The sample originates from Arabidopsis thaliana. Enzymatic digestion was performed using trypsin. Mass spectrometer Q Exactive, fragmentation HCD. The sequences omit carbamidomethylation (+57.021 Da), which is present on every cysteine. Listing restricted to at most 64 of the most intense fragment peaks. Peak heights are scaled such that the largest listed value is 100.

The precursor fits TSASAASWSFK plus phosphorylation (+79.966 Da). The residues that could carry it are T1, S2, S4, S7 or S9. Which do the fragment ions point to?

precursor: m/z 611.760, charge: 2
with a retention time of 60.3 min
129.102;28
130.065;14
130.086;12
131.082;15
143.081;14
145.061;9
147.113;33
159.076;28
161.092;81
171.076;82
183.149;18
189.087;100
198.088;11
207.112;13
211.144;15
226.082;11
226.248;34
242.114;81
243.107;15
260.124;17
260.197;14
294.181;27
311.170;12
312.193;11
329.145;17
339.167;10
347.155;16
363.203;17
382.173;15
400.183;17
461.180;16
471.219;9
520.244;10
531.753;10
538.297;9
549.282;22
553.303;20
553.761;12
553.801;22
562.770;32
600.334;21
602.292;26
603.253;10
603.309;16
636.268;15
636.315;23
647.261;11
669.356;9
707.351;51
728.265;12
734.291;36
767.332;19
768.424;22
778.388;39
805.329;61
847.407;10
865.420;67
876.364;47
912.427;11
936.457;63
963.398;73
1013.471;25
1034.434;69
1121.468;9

The modification is on S9: TSASAASWS[+79.9663]FK. Take y3 at 461.180 and y4 at 647.261: this evidence fits S9 and not S7. Take y5 at 734.291, y6 at 805.329 and y7 at 876.364: this evidence fits S9 and not S4. A fit to b2 at 189.087, y8 at 963.398 and y9 at 1034.434 is obtained with S9 and not with S2.

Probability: 0.99
Interpreted peaks: 129.102 = y1-H2O, 130.086 = y1-NH3, 131.082 = internal SA-CO, 143.081 = internal AA, 147.113 = y1, 159.076 = internal SA, 161.092 = a2, 171.076 = b2-H2O, 189.087 = b2, 242.114 = b3-H2O, 260.124 = b3, 294.181 = y2, 329.145 = b4-H2O, 347.155 = b4, 363.203 = y3-H3PO4, 400.183 = b5-H2O, 461.180 = y3, 471.219 = b6-H2O, 549.282 = y4-H3PO4, 562.770 = prec-H3PO4++, 603.253 = prec-NH3++, 636.315 = y5-H3PO4, 647.261 = y4, 707.351 = y6-H3PO4, 734.291 = y5, 778.388 = y7-H3PO4, 805.329 = y6, 865.420 = y8-H3PO4, 876.364 = y7, 936.457 = y9-H3PO4, 963.398 = y8, 1034.434 = y9, 1121.468 = y10